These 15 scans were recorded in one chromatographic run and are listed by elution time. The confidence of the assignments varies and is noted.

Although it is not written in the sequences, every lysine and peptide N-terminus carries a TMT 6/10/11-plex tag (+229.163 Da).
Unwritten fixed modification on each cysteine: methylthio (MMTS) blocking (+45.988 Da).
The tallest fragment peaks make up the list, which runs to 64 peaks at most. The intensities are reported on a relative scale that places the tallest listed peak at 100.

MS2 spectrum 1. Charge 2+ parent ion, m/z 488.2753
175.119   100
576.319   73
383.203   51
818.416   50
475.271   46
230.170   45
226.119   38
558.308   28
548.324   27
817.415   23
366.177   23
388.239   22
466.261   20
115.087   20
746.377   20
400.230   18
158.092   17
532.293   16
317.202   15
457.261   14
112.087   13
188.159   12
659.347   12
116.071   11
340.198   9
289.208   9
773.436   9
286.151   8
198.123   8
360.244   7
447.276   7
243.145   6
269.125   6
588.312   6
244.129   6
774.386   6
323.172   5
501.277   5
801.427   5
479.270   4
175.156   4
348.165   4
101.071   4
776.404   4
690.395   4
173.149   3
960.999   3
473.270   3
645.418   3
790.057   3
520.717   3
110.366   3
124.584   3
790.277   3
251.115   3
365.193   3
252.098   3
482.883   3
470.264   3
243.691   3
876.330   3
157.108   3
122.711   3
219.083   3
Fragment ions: 175.119 (y1), 400.230 (y3), 501.277 (y4), 588.312 (y5), 659.347 (y6), 317.202 (b1), 388.239 (b2), 475.271 (b3), 576.319 (b4), 801.427 (b6), 157.108 (y1-H2O), 158.092 (y1-NH3), 286.151 (y2-NH3), 383.203 (y3-NH3), 457.261 (b3-H2O), 558.308 (b4-H2O), 289.208 (a1), 360.244 (a2), 447.276 (a3), 548.324 (a4), 773.436 (a6), 479.270 (precursor-H2O 2+), 198.123 (PQ-CO internal), 226.119 (PQ internal), 101.071 (Imm-Q), 112.087 (Imm-R-NH3), 230.170 (whole tag)
Putative peptide: SASTPQR
Match confidence: 65%

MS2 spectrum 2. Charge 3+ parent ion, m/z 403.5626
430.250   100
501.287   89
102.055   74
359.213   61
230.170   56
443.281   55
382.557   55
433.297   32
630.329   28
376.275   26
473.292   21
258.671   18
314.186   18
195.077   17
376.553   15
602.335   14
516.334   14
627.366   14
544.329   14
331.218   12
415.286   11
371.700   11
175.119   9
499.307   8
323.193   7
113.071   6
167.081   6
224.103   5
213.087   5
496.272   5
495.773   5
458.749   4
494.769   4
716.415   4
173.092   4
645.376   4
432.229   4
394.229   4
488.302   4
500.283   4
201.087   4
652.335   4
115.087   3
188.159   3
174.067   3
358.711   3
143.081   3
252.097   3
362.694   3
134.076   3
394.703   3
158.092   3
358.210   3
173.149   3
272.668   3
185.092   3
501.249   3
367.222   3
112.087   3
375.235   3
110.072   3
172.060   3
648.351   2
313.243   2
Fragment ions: none
Putative peptide: no peptide assigned

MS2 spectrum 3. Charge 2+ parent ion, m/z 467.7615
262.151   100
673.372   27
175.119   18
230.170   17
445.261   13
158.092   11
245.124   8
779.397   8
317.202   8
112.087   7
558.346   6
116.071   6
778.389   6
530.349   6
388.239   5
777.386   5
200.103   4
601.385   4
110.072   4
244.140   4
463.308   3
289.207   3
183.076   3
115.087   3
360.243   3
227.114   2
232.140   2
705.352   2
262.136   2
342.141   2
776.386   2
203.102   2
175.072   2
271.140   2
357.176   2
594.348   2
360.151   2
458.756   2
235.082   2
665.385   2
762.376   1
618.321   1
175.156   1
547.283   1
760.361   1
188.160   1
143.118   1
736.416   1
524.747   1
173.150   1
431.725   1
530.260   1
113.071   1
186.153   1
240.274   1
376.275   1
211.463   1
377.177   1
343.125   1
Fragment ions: 175.119 (y1), 262.151 (y2), 377.177 (y3), 547.283 (y5), 618.321 (y6), 317.202 (b1), 388.239 (b2), 445.261 (b3), 558.346 (b4), 673.372 (b5), 158.092 (y1-NH3), 244.140 (y2-H2O), 245.124 (y2-NH3), 360.151 (y3-NH3), 530.260 (y5-NH3), 289.207 (a1), 360.243 (a2), 530.349 (a4), 458.756 (precursor-H2O 2+), 357.176 (AGLD internal), 112.087 (Imm-R-NH3), 230.170 (whole tag)
Putative peptide: SAGLDSR
Match confidence: 85%

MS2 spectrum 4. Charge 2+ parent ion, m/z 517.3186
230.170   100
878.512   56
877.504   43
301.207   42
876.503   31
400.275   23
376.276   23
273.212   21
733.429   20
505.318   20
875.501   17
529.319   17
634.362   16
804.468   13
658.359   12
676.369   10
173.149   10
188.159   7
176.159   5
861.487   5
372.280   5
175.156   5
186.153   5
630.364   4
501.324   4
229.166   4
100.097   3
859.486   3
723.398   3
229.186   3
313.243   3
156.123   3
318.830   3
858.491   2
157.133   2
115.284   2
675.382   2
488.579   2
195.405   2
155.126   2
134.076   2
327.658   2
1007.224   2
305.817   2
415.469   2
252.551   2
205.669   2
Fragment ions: none
Putative peptide: not identified

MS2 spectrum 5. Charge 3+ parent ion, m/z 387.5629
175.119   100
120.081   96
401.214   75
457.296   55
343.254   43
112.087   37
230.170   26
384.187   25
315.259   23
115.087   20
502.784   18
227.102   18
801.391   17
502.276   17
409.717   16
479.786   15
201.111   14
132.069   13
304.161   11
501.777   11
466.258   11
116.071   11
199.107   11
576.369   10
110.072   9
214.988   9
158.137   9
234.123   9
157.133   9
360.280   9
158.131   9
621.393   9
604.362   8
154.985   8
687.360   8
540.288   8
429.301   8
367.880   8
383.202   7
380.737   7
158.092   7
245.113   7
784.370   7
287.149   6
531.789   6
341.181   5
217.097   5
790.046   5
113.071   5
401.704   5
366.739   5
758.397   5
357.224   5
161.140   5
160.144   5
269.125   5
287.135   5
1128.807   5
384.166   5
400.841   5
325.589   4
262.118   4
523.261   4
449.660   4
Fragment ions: 175.119 (y1), 304.161 (y2), 401.214 (y3), 201.111 (y3 2+), 409.717 (y6 2+), 343.254 (b1), 457.296 (b2), 604.362 (b3), 380.737 (b4 2+), 158.092 (y1-NH3), 287.135 (y2-NH3), 383.202 (y3-H2O), 384.187 (y3-NH3), 540.288 (y4-NH3), 687.360 (y5-NH3), 801.391 (y6-NH3), 315.259 (a1), 429.301 (a2), 576.369 (a3), 199.107 (PE-CO internal), 227.102 (PE internal), 234.123 (NF-CO internal), 262.118 (NF internal), 112.087 (Imm-R-NH3), 120.081 (Imm-F), 230.170 (whole tag)
Putative peptide: LNFRPER
Match confidence: 95%

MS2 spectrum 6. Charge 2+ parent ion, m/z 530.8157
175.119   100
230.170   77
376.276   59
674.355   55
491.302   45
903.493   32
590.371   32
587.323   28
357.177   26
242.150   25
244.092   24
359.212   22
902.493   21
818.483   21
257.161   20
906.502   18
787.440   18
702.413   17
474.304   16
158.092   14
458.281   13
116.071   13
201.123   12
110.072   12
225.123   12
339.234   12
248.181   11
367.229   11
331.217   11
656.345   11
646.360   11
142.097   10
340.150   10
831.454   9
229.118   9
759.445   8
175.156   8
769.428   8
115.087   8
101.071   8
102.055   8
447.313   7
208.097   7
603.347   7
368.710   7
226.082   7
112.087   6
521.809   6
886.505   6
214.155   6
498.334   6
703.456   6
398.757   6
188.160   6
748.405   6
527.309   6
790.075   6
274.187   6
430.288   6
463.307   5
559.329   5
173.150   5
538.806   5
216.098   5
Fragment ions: 175.119 (y1), 274.187 (y2), 474.304 (y4), 603.347 (y5), 702.413 (y6), 359.212 (b1), 458.281 (b2), 587.323 (b3), 674.355 (b4), 787.440 (b5), 886.505 (b6), 158.092 (y1-NH3), 257.161 (y2-NH3), 656.345 (b4-H2O), 769.428 (b5-H2O), 331.217 (a1), 430.288 (a2), 559.329 (a3), 646.360 (a4), 759.445 (a5), 521.809 (precursor-H2O 2+), 102.055 (Imm-E), 112.087 (Imm-R-NH3), 230.170 (whole tag)
Putative peptide: EVESIVR
Match confidence: 90%

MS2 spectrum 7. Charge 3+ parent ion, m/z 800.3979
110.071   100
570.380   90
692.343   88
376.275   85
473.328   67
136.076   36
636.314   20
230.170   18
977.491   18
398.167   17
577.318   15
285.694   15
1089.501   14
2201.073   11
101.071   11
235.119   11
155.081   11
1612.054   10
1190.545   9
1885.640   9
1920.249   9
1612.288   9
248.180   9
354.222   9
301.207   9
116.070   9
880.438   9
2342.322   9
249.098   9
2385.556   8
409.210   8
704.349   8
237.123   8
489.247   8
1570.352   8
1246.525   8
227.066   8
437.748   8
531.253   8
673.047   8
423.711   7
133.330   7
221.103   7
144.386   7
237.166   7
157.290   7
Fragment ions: none
Putative peptide: unknown

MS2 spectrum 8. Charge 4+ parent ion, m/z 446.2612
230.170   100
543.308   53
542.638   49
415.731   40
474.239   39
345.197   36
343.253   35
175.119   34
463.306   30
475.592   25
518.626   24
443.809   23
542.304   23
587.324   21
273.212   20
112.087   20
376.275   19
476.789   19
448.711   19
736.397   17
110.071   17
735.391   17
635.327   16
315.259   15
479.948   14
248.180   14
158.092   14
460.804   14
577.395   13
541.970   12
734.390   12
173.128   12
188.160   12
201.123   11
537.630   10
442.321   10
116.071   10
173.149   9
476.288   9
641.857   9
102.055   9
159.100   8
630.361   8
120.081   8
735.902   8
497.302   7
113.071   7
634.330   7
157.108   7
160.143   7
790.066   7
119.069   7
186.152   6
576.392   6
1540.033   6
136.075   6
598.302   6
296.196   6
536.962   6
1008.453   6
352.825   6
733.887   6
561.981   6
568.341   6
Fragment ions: none
Putative peptide: not identified

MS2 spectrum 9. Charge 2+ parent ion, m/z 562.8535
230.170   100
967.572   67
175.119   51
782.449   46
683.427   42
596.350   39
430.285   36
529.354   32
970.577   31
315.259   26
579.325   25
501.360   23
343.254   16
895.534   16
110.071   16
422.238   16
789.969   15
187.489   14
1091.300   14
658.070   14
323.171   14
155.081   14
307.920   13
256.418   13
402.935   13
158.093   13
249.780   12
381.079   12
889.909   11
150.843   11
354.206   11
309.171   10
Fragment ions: 175.119 (y1), 596.350 (y6), 782.449 (y8), 343.254 (b1), 430.285 (b2), 529.354 (b3), 683.427 (b5), 158.093 (y1-NH3), 579.325 (y6-NH3), 315.259 (a1), 501.360 (a3), 155.081 (PG internal), 323.171 (PGPA internal), 422.238 (PGPAV internal), 230.170 (whole tag)
Putative peptide: ISVPGPAVR
Match confidence: 75%

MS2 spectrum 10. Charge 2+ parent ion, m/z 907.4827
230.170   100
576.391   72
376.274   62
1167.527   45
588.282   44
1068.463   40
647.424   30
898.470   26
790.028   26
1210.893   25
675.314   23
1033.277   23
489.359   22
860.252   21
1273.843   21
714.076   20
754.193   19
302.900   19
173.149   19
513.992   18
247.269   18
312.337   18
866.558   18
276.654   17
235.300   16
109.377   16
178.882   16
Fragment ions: 376.274 (y1), 489.359 (y2), 576.391 (y3), 647.424 (y4), 588.282 (b3), 675.314 (b4), 1068.463 (b7), 1167.527 (b8), 898.470 (precursor-H2O 2+), 230.170 (whole tag)
Putative peptide: DQDSYTEVASIK
Match confidence: 98%

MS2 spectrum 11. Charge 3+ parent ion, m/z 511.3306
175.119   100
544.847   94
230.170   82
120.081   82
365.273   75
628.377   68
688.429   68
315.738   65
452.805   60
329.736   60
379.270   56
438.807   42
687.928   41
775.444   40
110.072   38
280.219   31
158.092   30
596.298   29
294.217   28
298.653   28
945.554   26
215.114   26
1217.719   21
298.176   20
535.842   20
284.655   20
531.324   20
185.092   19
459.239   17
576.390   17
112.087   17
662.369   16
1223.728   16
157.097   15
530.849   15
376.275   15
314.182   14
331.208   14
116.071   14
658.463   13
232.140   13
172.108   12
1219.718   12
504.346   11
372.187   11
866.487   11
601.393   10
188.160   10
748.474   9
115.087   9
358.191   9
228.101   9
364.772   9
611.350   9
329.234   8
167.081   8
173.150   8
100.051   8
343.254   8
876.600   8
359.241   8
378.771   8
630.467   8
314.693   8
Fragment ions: 175.119 (y1), 314.693 (y5 2+), 945.554 (y8), 294.217 (b1 2+), 658.463 (b2), 329.736 (b2 2+), 452.805 (b4 2+), 544.847 (b6 2+), 601.393 (b7 2+), 158.092 (y1-NH3), 535.842 (b6-H2O 2+), 630.467 (a2), 298.176 (SPI internal), 112.087 (Imm-R-NH3), 120.081 (Imm-F), 230.170 (whole tag)
Putative peptide: KAFVSPIRR
Match confidence: 30%

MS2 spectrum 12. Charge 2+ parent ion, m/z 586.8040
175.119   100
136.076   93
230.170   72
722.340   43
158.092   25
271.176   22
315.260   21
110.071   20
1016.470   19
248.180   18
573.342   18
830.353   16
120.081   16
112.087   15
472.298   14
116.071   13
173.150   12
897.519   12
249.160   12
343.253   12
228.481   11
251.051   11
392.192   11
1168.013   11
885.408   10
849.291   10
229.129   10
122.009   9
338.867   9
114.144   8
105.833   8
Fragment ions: 175.119 (y1), 830.353 (y6), 343.253 (b1), 472.298 (b2), 573.342 (b3), 722.340 (b4), 885.408 (b5), 158.092 (y1-NH3), 271.176 (y2-NH3), 315.260 (a1), 251.051 (TC internal), 112.087 (Imm-R-NH3), 136.076 (Imm-Y), 230.170 (whole tag)
Putative peptide: LETCYLR
Match confidence: 90%

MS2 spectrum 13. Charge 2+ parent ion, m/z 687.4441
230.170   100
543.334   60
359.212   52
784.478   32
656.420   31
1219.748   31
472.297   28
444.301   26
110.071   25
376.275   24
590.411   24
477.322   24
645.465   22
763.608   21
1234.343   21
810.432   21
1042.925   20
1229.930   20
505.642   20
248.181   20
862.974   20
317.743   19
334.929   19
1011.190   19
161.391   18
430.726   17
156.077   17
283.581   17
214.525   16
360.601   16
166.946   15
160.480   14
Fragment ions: 376.275 (y1), 477.322 (y2), 590.411 (y3), 359.212 (b1), 472.297 (b2), 543.334 (b3), 656.420 (b4), 784.478 (b5), 444.301 (a2), 230.170 (whole tag)
Putative peptide: ELALQITK
Match confidence: 95%

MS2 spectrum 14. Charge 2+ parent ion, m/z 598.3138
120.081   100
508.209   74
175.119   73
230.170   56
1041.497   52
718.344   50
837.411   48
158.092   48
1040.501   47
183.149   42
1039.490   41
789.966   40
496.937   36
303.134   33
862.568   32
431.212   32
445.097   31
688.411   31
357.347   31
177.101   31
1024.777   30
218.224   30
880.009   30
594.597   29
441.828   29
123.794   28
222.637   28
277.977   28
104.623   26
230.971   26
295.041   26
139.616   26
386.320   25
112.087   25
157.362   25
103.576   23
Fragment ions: 175.119 (y1), 688.411 (y6), 837.411 (y7), 508.209 (b2), 718.344 (b4), 158.092 (y1-NH3), 112.087 (Imm-R-NH3), 120.081 (Imm-F), 230.170 (whole tag)
Putative peptide: ECPIVGFR
Match confidence: 75%

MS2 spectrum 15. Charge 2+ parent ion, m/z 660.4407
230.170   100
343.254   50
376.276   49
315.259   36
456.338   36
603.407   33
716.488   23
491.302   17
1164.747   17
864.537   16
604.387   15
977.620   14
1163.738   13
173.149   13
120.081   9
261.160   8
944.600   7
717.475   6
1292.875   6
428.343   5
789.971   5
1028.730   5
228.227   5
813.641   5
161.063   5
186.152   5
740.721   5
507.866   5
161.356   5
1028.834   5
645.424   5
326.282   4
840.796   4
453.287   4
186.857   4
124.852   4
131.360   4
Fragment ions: 376.276 (y1), 491.302 (y2), 604.387 (y3), 717.475 (y4), 864.537 (y5), 977.620 (y6), 343.254 (b1), 456.338 (b2), 603.407 (b3), 716.488 (b4), 944.600 (b6), 315.259 (a1), 428.343 (a2), 261.160 (LF internal), 120.081 (Imm-F), 230.170 (whole tag)
Putative peptide: LLFLIDK
Match confidence: 90%

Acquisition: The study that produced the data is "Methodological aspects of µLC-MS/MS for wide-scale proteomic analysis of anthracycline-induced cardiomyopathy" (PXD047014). Sampled organism(s): Oryctolagus cuniculus. The study tests whether microflow LC-MS/MS can replace nanoflow LC-MS/MS for deep TMT-based proteomics, applied to rabbit left ventricular myocardium from severe daunorubicin-induced cardiomyopathy. Three daunorubicin-treated and three saline control rabbits were TMT-labelled, pooled, and analysed after 1D or 2D (high-pH fractionation) separation. LV myocardium lysed in SDC/urea, TCEP/MMTS, acetone precipitation, Lys-C/trypsin digestion, TMT 10-plex labelling and pooling, high-pH reversed-phase fractionation, microflow (HALO C18, 1 mm) or nanoflow LC on Q Exactive Plus, positive mode MS2. The sample: strain: New Zealand White; material: left ventricular myocardium; tmt channels: daunorubicin-treated and saline control, 3 animals each. Cleavage enzyme: trypsin. Fragmentation technique: HCD.